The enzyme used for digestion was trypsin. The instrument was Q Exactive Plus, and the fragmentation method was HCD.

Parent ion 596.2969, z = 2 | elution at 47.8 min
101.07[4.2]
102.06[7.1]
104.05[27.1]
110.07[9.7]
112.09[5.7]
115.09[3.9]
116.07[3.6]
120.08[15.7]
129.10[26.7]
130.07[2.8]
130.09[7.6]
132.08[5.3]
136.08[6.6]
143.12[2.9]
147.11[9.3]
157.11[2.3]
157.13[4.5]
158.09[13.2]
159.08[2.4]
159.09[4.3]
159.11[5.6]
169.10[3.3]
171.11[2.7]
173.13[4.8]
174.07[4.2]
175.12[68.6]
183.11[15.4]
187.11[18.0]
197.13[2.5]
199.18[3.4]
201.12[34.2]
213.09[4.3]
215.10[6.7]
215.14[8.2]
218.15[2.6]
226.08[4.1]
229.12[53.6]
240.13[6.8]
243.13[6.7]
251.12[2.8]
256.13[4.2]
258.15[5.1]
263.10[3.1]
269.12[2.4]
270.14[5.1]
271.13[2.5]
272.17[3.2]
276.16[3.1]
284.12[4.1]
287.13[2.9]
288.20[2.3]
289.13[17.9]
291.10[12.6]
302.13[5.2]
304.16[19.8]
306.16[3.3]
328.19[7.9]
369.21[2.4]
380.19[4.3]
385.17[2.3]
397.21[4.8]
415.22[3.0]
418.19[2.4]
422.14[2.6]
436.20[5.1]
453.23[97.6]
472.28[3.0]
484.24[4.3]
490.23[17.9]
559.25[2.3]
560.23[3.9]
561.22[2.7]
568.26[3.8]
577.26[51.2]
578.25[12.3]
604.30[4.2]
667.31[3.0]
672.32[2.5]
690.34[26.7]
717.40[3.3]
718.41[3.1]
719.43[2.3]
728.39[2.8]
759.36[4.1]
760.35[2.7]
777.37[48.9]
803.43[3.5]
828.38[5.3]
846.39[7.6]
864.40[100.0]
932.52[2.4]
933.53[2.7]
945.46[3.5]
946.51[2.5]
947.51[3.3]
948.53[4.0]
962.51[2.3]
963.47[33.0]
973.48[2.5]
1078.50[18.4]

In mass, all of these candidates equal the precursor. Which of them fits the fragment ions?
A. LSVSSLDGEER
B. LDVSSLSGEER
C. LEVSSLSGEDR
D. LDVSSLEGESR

Pick B, LDVSSLSGEER. Ion types: b and y; matched: 5 for A, 13 for B, 3 for C and 11 for D.

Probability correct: 0.99
Matched peaks: 102.06 immonium E; 112.09 immonium R-NH3; 157.11 y1-H2O; 158.09 y1-NH3; 159.11 int. VS-CO; 169.10 int. VS-H2O; 175.12 y1; 187.11 int. VS; 201.12 a2; 215.10 int. DV; 229.12 b2; 240.13 int. LSG-H2O; 258.15 int. LSG; 284.12 int. DVS-H2O; 287.13 y2-NH3; 289.13 y5^2; 302.13 int. DVS; 304.16 y2; 328.19 b3; 380.19 y7-H2O^2; 397.21 b4-H2O; 415.22 b4; 484.24 b5-H2O; 490.23 y4; 559.25 y5-H2O; 560.23 y5-NH3; 577.26 y5; 690.34 y6; 759.36 y7-H2O; 760.35 y7-NH3; 777.37 y7; 864.40 y8; 945.46 y9-H2O; 963.47 y9; 1078.50 y10